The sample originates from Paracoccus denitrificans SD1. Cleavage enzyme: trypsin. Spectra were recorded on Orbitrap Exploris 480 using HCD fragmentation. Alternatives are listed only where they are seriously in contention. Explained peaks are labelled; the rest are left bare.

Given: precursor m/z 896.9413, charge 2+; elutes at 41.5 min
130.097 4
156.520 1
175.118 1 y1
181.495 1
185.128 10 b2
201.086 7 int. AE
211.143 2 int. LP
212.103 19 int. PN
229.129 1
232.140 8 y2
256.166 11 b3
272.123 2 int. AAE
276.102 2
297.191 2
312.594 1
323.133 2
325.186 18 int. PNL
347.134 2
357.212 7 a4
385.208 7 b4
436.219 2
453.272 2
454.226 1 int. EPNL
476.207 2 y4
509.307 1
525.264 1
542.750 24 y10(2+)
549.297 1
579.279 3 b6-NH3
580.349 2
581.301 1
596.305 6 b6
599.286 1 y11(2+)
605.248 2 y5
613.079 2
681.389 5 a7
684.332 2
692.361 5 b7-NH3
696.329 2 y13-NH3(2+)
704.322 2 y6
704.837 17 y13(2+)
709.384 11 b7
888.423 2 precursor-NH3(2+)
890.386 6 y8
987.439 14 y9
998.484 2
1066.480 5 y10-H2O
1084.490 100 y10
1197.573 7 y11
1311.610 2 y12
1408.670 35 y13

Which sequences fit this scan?
LAAEPNLPPGEVEEDGR (prob. 99%)

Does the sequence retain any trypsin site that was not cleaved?
The peptide contains none.

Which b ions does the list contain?
b2, b3, b4, b6 and b7.

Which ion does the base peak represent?
m/z 1084.490 is labelled y10, which refers to the last 10 residues (PPGEVEEDGR), charge 1+.

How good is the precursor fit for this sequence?
By calculation the m/z is 896.9392, which means an error of +2.3 ppm.